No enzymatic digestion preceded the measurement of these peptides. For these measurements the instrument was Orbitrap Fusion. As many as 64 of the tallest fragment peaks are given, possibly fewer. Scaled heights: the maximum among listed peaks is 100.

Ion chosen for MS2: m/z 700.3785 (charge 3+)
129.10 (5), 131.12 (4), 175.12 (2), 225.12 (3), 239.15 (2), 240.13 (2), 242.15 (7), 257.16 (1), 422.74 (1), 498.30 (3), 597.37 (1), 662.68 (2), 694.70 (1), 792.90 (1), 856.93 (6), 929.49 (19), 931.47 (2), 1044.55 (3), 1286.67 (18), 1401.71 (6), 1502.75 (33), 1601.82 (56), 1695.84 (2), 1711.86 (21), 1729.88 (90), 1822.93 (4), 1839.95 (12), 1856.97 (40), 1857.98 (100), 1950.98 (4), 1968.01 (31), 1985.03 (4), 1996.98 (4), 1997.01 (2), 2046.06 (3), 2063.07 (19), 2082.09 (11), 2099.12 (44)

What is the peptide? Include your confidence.
LQKQVTDLEAEREQKQR (0.99)

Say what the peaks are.
y1 = 175.12, b2-NH3 = 225.12, b2 = 242.15, internal QK = 257.16, y6++ = 422.74, b4 = 498.30, b5 = 597.37, y16+++ = 662.68, prec-NH3+++ = 694.70, y13-NH3++ = 792.90, y14-NH3++ = 856.93, y15++ = 929.49, y8 = 1044.55, y10 = 1286.67, y11 = 1401.71, y12 = 1502.75, y13 = 1601.82, y14-H2O = 1711.86, y14 = 1729.88, y15-H2O = 1839.95, y15 = 1857.98, y16-H2O = 1968.01, prec = 2099.12